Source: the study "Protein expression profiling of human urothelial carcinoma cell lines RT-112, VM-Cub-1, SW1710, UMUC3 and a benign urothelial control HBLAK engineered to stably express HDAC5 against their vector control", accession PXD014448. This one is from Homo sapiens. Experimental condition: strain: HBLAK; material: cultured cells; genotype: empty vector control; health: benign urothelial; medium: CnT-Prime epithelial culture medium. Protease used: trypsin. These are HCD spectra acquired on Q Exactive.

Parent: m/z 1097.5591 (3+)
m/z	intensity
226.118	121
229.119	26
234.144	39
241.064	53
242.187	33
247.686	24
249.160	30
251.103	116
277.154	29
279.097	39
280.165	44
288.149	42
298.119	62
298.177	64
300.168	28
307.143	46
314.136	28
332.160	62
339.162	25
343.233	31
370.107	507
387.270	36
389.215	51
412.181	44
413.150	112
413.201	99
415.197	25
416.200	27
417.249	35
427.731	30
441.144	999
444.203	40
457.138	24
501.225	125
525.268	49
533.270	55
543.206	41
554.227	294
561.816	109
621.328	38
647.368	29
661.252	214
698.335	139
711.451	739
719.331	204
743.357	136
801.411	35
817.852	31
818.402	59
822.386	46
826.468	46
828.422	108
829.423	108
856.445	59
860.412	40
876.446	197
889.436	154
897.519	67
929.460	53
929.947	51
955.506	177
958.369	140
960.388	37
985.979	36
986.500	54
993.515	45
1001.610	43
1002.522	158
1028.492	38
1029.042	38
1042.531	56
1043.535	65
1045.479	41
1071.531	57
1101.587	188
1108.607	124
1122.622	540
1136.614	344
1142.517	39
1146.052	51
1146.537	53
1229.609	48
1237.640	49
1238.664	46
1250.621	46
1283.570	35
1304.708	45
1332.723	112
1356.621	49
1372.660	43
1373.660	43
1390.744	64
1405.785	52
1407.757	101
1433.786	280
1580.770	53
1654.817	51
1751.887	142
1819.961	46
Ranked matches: {"(cam)-KEEEAVLVGGEWSPSLDGLDPQADPQVLVR": "15%", "K(cam)EEEAVLVGGEWSPSLDGLDPQADPQVLVR": "15%"}
Measured neutral mass: 3289.655 Da
Interpreted peaks (best match): 280.165 int. PSL-H2O | 298.177 int. PSL | 314.136 b5-NH3^2+ | 387.270 y3 | 412.181 int. DPQA | 413.201 int. PSLD | 444.203 b3 | 561.816 y10^2+ | 711.451 y6 | 743.357 b6 | 826.468 y7 | 856.445 b7 | 897.519 y8 | 955.506 b8 | 1122.622 y10 | 1237.640 y11 | 1332.723 y12-H2O | 1390.744 y13-NH3 | 1407.757 y13 | 1819.961 y17